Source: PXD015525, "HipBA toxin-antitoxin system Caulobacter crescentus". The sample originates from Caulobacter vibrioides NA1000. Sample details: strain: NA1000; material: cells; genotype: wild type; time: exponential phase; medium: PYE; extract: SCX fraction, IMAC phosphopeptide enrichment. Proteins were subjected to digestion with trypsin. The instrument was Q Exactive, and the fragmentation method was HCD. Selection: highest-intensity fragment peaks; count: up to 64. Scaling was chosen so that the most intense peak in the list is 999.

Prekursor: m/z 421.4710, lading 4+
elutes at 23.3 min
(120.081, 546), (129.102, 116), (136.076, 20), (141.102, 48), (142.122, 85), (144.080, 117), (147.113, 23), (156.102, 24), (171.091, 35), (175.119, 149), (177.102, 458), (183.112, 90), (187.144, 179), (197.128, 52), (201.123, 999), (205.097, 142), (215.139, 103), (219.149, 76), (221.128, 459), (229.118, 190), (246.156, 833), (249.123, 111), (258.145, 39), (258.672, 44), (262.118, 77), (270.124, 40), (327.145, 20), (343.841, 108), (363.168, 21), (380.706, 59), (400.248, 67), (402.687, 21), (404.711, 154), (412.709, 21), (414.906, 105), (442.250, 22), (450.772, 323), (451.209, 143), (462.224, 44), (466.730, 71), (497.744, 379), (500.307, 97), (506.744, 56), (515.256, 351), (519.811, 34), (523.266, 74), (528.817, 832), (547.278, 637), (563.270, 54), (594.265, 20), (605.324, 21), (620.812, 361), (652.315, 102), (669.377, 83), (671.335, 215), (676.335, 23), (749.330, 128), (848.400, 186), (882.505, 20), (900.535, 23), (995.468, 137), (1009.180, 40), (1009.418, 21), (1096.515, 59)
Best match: DLITFVADRPGHDAR
How sure: 99%
Not ruled out: none
Modified residues: none | Precursor error: +0.8 ppm | Intensity explained: 54% | Cleavages seen: 10 of 14 | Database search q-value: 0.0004 | Protein: dTDP-glucose 4,6-dehydratase (rfbB, A0A0H3CDX1) | Observed mass: 1681.855 Da
Fragment annotation: 120.081 = imm(F) | 175.119 = y1 | 187.144 = int IT-28 | 197.128 = int IT-18 | 201.123 = a2 | 215.139 = int IT | 221.128 = int TF-28 | 229.118 = b2 | 246.156 = y2 | 249.123 = int TF | 404.711 = y7^2 | 462.224 = y8^2 | 497.744 = y9^2 | 547.278 = y10^2 | 620.812 = y11^2 | 652.315 = y6 | 671.335 = y12^2